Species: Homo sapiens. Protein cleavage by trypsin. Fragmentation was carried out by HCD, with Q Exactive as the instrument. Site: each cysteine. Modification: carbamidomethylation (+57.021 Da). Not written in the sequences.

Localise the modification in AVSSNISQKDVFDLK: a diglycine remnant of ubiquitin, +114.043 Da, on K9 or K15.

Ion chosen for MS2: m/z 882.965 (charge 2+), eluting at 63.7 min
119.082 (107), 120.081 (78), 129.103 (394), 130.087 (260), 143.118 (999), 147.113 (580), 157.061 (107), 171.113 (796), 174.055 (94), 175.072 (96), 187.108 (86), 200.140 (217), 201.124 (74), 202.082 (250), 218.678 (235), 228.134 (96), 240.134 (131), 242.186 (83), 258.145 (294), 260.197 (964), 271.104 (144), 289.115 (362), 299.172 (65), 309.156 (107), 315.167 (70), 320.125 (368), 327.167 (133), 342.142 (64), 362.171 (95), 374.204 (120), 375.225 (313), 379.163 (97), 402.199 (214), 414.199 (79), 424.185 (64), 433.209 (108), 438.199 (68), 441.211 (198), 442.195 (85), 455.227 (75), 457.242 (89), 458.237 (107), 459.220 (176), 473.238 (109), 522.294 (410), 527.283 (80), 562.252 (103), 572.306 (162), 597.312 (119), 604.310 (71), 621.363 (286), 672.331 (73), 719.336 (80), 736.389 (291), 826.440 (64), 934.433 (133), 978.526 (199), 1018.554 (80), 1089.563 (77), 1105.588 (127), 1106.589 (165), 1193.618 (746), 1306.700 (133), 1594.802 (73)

The site is K9, and the peptide is written AVSSNISQK[+114.0429]DVFDLK. Compatible with y1 at 147.113, y2 at 260.197 and y4 at 522.294: K9. Not compatible: K15.

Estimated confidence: high
Fragment assignments: 120.081 -> immonium F | 129.103 -> y1-H2O | 130.087 -> y1-NH3 | 143.118 -> a2 | 147.113 -> y1 | 157.061 -> SS-H2O internal | 171.113 -> b2 | 175.072 -> SS internal | 187.108 -> VS internal | 200.140 -> NI-CO internal | 201.124 -> IS internal | 202.082 -> SN internal | 228.134 -> NI internal | 240.134 -> b3-H2O | 242.186 -> y2-H2O | 258.145 -> b3 | 260.197 -> y2 | 271.104 -> SSN-H2O internal | 289.115 -> SSN internal | 315.167 -> SNI internal | 327.167 -> b4-H2O | 362.171 -> DVF internal | 375.225 -> y3 | 402.199 -> SSNI internal | 441.211 -> b5-H2O | 442.195 -> b5-NH3 | 457.242 -> K[+114.0429]DV internal | 458.237 -> SQK[+114.0429] internal | 459.220 -> b5 | 522.294 -> y4 | 572.306 -> b6 | 597.312 -> y9²⁺ | 604.310 -> K[+114.0429]DVF internal | 621.363 -> y5 | 736.389 -> y6 | 978.526 -> y7 | 1089.563 -> y8-NH3 | 1106.589 -> y8 | 1193.618 -> y9 | 1306.700 -> y10 | 1594.802 -> y13